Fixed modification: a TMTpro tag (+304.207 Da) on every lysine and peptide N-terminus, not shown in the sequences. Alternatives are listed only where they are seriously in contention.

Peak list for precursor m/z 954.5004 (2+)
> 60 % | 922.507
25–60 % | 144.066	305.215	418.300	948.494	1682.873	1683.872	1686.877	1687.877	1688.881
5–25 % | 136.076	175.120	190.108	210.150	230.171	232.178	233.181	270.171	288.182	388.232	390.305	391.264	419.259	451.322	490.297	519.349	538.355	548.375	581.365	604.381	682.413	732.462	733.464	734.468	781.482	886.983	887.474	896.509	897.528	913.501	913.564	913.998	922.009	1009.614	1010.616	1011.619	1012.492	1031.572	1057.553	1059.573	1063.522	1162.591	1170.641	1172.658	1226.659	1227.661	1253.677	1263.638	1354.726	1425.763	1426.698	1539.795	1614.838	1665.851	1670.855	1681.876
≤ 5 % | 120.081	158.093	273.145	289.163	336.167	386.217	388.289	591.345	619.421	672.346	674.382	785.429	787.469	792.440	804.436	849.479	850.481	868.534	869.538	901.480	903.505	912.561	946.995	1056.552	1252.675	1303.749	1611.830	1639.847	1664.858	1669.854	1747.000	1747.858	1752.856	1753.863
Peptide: LYTVDYLSNM(ox)VGGR (confidence 0.99)
Mods: oxidation on M10
Calculated mass: 1906.9783 Da
Error: +4.1 ppm
Explained intensity: 36%
Bond coverage: 10 of 13
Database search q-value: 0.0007
Protein: Bleomycin hydrolase (Blmh, Q8R016)
Location: 283-296
Species: Mus musculus
Observed mass: 1906.986 Da
Order not shown by the fragments: S8-M10
Fragment annotation: 922.507 p-CH4SO(2+), 418.300 b1, 948.494 y9-CH4SO, 305.215 tag ion, 390.305 a1, 896.509 b5, 1426.698 y13-CH4SO, 175.120 y1, 136.076 Imm-Y, 1263.638 y12-CH4SO, 581.365 b2, 1059.573 b6, 682.413 b3, 1063.522 y10-CH4SO, 1172.658 b7, 1162.591 y11-CH4SO, 1012.492 y9, 1031.572 a6, 781.482 b4, 388.232 y4, 158.093 y1-NH3, 289.163 y3, 672.346 y7-CH4SO, 785.429 y8-CH4SO

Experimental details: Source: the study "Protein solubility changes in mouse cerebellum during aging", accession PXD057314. Material from Mus musculus was analysed. Recorded for this sample: run type: fraction series; material: cerebellum; fraction: 30. Proteins were cut into peptides with trypsin. MS/MS on Orbitrap Exploris 480, fragmentation by HCD.